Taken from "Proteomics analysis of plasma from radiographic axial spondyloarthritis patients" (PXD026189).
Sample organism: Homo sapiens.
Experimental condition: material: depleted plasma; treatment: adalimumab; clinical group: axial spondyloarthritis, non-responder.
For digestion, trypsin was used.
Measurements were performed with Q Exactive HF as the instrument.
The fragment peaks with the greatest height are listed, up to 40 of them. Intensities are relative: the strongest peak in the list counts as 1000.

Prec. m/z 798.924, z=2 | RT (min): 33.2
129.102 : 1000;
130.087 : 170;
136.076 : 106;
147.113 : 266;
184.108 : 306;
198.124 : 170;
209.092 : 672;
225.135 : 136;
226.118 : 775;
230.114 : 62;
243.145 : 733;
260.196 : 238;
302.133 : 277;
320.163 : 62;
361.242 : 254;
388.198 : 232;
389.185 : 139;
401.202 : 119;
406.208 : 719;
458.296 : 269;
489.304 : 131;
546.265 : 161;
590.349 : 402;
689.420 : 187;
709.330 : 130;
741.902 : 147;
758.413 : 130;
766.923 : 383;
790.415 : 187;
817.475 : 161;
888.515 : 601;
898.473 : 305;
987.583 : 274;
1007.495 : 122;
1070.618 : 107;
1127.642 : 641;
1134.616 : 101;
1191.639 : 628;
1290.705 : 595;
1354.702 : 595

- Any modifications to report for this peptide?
  Yes (oxidation on M5).

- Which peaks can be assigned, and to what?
  y1 +K	147.113
y2 +L	260.196
y3 +T	361.242
y4 +Q	489.304
y5 +T	590.349
y6 +V	689.420
y7 +Q	817.475
y8 +A	888.515
y9 +V	987.583
y10 +M[Oxidation]	1134.616
y11 +G	1191.639
y12 +Y	1354.702
y13^2+ +K	741.902
b2 +NK	243.145
b3 +Y	406.208
b6 +GM[Oxidation]V	709.330
b9 +AQV	1007.495
y1-H2O	129.102
y1-NH3	130.087
y10-CH4SO	1070.618
y11-CH4SO	1127.642
y12-CH4SO	1290.705
b2-H2O	225.135
b2-NH3	226.118
b3-H2O	388.198
b3-NH3	389.185
b10-NH3^2+	546.265
prec-CH4SO^2+	766.923
prec-NH3^2+	790.415
internal-TQ	230.114
Imm-Y	136.076

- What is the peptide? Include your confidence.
  #1 NKYGM[Oxidation]VAQVTQTLK	0.99

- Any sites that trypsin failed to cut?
  Yes, 1; the enzyme did not cut after K2.

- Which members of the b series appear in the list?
  b2, b3, b6 and b9.

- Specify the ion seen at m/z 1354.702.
  At m/z 1354.702 the ion is y12, which denotes the last 12 residues (YGMVAQVTQTLK), charge 1+.